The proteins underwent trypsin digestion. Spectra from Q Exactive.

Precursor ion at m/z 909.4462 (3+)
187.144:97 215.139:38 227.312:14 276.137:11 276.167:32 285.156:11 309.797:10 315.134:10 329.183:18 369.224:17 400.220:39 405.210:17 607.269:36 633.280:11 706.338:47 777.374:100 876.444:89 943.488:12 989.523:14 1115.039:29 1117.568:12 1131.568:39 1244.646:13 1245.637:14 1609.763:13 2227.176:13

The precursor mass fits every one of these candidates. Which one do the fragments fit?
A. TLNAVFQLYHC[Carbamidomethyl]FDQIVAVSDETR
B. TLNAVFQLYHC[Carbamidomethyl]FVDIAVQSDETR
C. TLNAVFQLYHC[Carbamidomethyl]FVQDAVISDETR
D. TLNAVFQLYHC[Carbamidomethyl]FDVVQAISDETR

Pick A, TLNAVFQLYHC[Carbamidomethyl]FDQIVAVSDETR. b and y ions matched to peaks: 11 for A, 6 for B, 6 for C and 8 for D.

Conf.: confident, 99%
Annotated peaks: 187.144 is a2; 215.139 is b2; 276.167 is y2; 285.156 is NAV internal; 329.183 is b3; 400.220 is b4; 405.210 is y3; 607.269 is y5; 706.338 is y6; 777.374 is y7; 876.444 is y8; 989.523 is y9; 1609.763 is b13